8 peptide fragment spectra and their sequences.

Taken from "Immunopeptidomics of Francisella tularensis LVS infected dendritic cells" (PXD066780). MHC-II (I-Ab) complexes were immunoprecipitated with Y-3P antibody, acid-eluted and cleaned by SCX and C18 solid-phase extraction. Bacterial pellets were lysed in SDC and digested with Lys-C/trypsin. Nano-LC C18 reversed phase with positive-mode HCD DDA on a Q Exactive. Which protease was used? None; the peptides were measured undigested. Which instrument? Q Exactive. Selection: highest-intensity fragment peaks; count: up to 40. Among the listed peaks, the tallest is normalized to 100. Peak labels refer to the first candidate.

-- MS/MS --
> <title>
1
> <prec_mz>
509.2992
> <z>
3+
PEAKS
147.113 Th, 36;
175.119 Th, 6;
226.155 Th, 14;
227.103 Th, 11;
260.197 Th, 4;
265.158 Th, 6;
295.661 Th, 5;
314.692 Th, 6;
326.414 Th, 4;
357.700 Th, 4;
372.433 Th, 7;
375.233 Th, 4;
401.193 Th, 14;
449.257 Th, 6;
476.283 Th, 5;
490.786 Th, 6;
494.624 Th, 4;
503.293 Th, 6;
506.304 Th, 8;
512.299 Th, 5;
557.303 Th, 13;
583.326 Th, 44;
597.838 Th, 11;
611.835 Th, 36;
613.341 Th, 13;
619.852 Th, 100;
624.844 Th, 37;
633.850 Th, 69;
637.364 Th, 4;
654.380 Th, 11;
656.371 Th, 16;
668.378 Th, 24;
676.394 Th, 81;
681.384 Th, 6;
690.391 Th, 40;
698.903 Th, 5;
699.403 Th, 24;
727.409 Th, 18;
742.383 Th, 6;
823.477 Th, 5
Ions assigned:
b12^2: 633.850
b11^2: 583.326
b13^2: 690.391
b12-H2O^2: 624.844
y1: 147.113
b7: 727.409
b6: 656.371
b5: 557.303
precursor-H2O^3: 503.293
b13-H2O^2: 681.384
b9^2: 490.786
y2: 260.197
Suggested sequence: GTRELVAPRANTLK (prob. 99%)
Elemental formula: C65H116N22O20 | Matched intensity: 41%

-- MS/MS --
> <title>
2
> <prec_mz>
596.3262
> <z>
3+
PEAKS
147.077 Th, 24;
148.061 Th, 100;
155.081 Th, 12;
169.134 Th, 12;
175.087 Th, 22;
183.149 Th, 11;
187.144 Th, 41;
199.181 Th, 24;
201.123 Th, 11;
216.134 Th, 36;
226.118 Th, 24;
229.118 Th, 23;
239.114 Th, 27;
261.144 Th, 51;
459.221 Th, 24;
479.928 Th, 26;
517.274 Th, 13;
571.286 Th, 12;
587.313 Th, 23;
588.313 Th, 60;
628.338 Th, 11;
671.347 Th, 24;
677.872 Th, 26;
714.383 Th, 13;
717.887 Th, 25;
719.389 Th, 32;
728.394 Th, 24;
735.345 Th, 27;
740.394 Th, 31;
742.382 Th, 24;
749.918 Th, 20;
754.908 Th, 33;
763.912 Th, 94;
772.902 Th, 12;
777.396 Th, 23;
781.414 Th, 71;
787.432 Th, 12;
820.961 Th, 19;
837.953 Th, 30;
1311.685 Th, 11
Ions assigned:
y1: 148.061
b16^2: 763.912
y2: 261.144
b2: 216.134
b16-H2O^2: 754.908
b15-H2O^2: 719.389
b14^2: 677.872
b5: 459.221
b15^2: 728.394
b6: 587.313
internal-GP: 155.081
b8: 787.432
internal-TV: 201.123
Suggested sequence: SKGADKTVKGPDGLTALE (prob. 90%)
Elemental formula: C76H131N21O28 | Matched intensity: 42%

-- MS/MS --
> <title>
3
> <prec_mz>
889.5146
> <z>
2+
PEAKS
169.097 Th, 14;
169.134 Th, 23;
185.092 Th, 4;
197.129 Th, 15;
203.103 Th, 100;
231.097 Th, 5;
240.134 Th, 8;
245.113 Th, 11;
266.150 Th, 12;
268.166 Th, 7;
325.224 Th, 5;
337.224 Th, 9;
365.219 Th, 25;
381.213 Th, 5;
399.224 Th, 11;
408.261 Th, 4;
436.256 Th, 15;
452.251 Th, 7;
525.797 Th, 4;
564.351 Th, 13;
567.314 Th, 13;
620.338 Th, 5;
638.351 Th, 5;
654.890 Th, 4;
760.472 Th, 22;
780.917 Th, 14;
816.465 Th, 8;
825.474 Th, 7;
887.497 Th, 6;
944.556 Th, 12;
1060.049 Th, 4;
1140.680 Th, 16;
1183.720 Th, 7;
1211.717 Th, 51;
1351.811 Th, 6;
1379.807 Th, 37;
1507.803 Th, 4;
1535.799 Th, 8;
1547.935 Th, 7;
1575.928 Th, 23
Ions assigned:
y2: 203.103
b13: 1211.717
b15: 1379.807
internal-PVPA: 365.219
internal-PV-CO: 169.134
b17: 1575.928
b8: 760.472
b12: 1140.680
internal-PVPAA: 436.256
internal-PV: 197.129
internal-PA: 169.097
y6: 567.314
b6: 564.351
internal-PAP: 266.150
b10: 944.556
y4: 399.224
internal-PAA: 240.134
y9-H2O: 816.465
a13: 1183.720
y5-H2O: 452.251
a17: 1547.935
internal-VPA: 268.166
a15: 1351.811
y7-H2O: 620.338
y7: 638.351
b3: 325.224
y4-H2O: 381.213
y2-H2O: 185.092
b14^2: 654.890
Suggested sequence: KPVPAAPVPSPVAPAPVPS (prob. 99%)
Elemental formula: C84H136N20O22 | Matched intensity: 86%

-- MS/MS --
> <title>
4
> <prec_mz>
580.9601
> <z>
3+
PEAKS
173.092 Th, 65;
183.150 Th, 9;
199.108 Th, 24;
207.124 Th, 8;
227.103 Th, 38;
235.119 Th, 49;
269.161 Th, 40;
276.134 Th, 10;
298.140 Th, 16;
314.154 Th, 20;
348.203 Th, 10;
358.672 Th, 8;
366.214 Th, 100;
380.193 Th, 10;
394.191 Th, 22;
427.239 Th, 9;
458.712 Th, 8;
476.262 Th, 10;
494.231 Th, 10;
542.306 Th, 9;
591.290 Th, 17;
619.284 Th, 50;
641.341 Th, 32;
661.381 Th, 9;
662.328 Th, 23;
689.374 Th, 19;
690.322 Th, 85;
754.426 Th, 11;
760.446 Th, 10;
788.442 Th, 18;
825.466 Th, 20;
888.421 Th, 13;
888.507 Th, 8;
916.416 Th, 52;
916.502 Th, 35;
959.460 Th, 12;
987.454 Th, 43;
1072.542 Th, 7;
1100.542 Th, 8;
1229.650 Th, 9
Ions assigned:
y3: 366.214
b6: 690.322
b8: 916.416
b5: 619.284
internal-PH: 235.119
b9: 987.454
y2: 269.161
internal-PE: 227.103
y5: 641.341
internal-PE-CO: 199.108
a6: 662.328
b7^2: 394.191
y7: 825.466
a5: 591.290
internal-EAP: 298.140
a8: 888.421
a9: 959.460
y6: 754.426
y3-H2O: 348.203
b9^2: 494.231
y4-H2O: 476.262
internal-FQ: 276.134
internal-PH-CO: 207.124
b10: 1100.542
b8^2: 458.712
a10: 1072.542
Suggested sequence: GERFEAPEALFQPHL (prob. 99%)
Elemental formula: C80H117N21O23 | Matched intensity: 75%

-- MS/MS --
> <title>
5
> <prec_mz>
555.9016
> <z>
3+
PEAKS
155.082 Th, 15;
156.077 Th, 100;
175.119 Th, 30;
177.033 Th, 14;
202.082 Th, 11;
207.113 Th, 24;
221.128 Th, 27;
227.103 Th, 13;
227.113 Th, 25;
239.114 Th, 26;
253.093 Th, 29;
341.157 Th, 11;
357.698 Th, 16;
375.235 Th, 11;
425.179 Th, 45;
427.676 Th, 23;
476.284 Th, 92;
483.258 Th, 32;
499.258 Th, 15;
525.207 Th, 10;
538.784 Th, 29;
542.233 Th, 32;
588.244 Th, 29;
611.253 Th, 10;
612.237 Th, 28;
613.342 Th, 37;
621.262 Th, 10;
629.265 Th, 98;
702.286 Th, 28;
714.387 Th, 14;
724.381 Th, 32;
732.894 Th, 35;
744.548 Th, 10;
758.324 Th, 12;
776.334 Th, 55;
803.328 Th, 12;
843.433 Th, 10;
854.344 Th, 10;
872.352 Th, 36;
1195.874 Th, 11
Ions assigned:
y1: 156.077
y6: 629.265
y7: 776.334
b4: 425.179
b8-H2O: 872.352
y5: 542.233
b5: 588.244
internal-HD: 253.093
b6: 702.286
y6-NH3: 612.237
internal-TH: 239.114
y2: 227.113
b2-H2O: 155.082
y7-H2O: 758.324
b7: 803.328
internal-SN: 202.082
y3: 341.157
y6-H2O: 611.253
y11^2: 621.262
y5-NH3: 525.207
Suggested sequence: ATHDYNTSFSNSNAH (prob. 99%)
Elemental formula: C69H96N22O27 | Matched intensity: 56%

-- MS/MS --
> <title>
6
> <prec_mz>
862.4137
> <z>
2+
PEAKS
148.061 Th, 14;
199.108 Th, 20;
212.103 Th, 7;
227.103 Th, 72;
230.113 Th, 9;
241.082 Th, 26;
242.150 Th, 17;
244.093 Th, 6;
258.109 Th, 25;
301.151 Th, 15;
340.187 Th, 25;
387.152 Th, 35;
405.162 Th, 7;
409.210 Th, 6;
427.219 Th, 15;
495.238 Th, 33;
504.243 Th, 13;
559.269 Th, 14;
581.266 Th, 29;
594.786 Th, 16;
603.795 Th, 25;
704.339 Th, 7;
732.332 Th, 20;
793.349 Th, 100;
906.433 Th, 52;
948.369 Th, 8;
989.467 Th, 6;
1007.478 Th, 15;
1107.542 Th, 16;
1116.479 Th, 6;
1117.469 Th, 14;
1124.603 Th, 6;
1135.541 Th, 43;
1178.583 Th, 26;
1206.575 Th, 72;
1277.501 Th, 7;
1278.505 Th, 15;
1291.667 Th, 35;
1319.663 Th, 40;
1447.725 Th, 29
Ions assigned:
b7: 793.349
b11: 1206.575
b8: 906.433
b10: 1135.541
b12: 1319.663
a12: 1291.667
y3-H2O: 387.152
b9-H2O^2: 495.238
b13: 1447.725
b5: 581.266
a11: 1178.583
internal-QE: 258.109
b11^2: 603.795
internal-LQ: 242.150
a10: 1107.542
b11-H2O^2: 594.786
b9: 1007.478
internal-PDIT: 427.219
internal-TQA: 301.151
b10-H2O^2: 559.269
y1: 148.061
b9^2: 504.243
internal-TQ: 230.113
y3: 405.162
internal-TQ-H2O: 212.103
b9-H2O: 989.467
Suggested sequence: RSYSSPDITQALQEE (prob. 99%)
Elemental formula: C72H114N20O29 | Matched intensity: 75%

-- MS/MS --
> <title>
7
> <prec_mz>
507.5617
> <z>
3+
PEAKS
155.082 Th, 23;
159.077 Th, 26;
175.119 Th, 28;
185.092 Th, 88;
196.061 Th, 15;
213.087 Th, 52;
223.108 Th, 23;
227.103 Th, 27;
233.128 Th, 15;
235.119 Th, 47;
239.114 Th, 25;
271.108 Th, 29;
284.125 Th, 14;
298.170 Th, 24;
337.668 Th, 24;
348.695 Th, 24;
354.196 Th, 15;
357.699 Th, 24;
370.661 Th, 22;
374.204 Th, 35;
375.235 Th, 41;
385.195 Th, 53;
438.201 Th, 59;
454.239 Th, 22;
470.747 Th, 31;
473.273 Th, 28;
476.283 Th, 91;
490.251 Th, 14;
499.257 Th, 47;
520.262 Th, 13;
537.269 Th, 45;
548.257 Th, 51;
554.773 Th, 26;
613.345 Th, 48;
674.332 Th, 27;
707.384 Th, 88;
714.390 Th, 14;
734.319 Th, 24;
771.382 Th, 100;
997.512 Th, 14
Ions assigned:
y7: 771.382
y7-CH4SO: 707.384
a2: 185.092
y4: 438.201
b2: 213.087
y5: 537.269
y4-CH4SO: 374.204
y5-CH4SO: 473.273
y6: 674.332
y6^2: 337.668
Suggested sequence: DPYSSAEPHVSGM(ox)K (prob. 90%)
Elemental formula: C64H97N17O24S | Matched intensity: 39%

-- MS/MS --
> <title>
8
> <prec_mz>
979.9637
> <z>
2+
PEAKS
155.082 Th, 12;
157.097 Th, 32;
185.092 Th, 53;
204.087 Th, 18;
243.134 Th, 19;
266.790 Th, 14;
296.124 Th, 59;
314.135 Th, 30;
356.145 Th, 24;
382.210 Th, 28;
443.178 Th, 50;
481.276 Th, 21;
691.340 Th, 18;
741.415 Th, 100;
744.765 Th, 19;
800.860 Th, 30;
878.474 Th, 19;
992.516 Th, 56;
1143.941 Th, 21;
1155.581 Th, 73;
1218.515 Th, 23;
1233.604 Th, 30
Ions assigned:
y7: 741.415
y10: 1155.581
b3-H2O: 296.124
y9: 992.516
b2: 185.092
b4: 443.178
a2: 157.097
b3: 314.135
internal-PGVQ: 382.210
internal-PEE: 356.145
b10: 1218.515
internal-PGVQV: 481.276
y8: 878.474
y2-H2O: 243.134
internal-PG: 155.082
Suggested sequence: SPEEM(ox)TIYNHPGVQVEL (prob. 90%)
Elemental formula: C85H131N21O30S | Matched intensity: 80%